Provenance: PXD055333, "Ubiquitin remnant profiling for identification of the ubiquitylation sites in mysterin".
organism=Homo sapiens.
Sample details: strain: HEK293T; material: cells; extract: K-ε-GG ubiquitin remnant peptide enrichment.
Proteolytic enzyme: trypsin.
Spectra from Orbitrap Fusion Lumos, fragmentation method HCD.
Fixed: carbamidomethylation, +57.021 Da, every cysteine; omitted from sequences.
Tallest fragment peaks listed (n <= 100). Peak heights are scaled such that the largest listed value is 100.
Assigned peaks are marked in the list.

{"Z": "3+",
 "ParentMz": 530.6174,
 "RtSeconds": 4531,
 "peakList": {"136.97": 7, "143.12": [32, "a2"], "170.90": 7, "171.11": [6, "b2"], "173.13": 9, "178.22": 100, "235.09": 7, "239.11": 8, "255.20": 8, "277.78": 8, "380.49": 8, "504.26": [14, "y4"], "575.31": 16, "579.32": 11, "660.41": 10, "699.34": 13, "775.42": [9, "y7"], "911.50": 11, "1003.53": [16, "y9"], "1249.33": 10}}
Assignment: GISSK[GG]LDSLADELK - 90%
Molecular formula: C67H116N18O26
Matched intensity: 25%
Bond coverage: 4 of 13
Source protein: Sacsin (SACS, Q9NZJ4)
Protein's organism: Homo sapiens